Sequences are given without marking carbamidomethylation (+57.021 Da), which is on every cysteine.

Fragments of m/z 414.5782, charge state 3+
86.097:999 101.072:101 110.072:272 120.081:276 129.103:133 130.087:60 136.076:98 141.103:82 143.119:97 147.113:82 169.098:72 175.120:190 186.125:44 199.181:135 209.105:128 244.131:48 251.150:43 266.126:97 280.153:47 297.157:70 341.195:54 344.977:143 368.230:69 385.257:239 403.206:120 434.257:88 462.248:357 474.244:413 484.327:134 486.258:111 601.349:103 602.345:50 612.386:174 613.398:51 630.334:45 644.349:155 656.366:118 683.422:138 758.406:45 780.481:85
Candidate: HAGPVPAQVPLR (99%)
Modifications: none; Calculated monoisotopic mass: 1240.7040 Da; Cleavages seen: 8 of 11; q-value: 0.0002; Organism: Equus caballus; Neutral mass: 1240.713 Da
Assigned peaks: L/I immonium 86.097; Q immonium 101.072; H immonium 110.072; internal-PA-CO 141.103; internal-PA 169.098; y_1 175.120; b_2 209.105; b_3 266.126; b_6++ 280.153; internal-PAQ 297.157; y_3-NH3 368.230; y_3 385.257; b_5 462.248; y_4 484.327; a_7 602.345; y_5 612.386; b_7 630.334; y_6 683.422; y_7 780.481
Likely also present: KDEILGIANNR, charge 3, m/z 414.90; its peaks: b_2 244.131; y_3 403.206; y_4 474.244; b_4 486.258; y_6 644.349; b_6 656.366

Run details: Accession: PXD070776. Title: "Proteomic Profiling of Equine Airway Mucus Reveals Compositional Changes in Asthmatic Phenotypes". Sample species: Equus caballus. Sample conditions: material: airway mucus from bronchoalveolar lavage fluid; extract: Alcian Blue precipitated mucus pellet, FASP tryptic digest. The digesting enzyme was trypsin. Precursors were fragmented using HCD; instrument: Q Exactive HF.